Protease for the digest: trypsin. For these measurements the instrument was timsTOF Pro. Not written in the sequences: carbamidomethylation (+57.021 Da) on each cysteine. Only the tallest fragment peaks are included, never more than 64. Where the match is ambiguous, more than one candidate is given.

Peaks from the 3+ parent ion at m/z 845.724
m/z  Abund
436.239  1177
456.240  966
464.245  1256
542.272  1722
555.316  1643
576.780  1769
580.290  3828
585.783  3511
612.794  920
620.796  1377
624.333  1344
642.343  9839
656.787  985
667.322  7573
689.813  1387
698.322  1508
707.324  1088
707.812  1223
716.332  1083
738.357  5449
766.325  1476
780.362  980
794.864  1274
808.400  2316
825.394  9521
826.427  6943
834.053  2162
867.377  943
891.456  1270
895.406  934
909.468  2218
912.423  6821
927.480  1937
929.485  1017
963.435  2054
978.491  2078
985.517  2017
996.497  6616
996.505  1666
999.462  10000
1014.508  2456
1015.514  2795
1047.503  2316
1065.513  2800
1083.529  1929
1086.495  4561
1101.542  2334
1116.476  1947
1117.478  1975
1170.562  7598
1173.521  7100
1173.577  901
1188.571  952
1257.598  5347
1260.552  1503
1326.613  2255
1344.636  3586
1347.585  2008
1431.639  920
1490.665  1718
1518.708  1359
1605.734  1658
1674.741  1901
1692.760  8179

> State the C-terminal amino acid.
Lysine (K)

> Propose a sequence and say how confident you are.
* VPGTSLSPSTSSSSSSSSSSASSGTSTK | 0.90
* PVGTSLSPSTSSSSSSSSSSASSGTSTK | 0.05

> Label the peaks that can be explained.
y11 (999.46) | b7 (642.34) | y9 (825.39) | b19-H2O (1692.76) | b13-H2O (1170.56) | y7 (667.32) | y13 (1173.52) | b9 (826.43) | y10 (912.42) | b11-H2O (996.50) | y8 (738.36) | b14-H2O (1257.60) | y12 (1086.50) | y6 (580.29) | b15-H2O (1344.64) | b11 M+1 (1015.51) | b11 (1014.51) | b12 (1101.54) | b10-H2O (909.47) | y15 (1347.59) | b10 (927.48) | b12-H2O (1083.53) | b18-H2O (1605.73) | b6 (555.32) | y14 (1260.55) | b17-H2O (1518.71) | b7-H2O (624.33) | y4 (436.24) | b13 (1188.57) | y10-NH3 (895.41) | b16-H2O (1431.64)

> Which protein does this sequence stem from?
Fibrinogen alpha chain (fga, A0A8C9XMM1, Sander lucioperca), residues 277 to 304.

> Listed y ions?
y4, y6, y7, y8, y9, y10, y11, y12, y13, y14 and y15.

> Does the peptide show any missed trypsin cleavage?
None.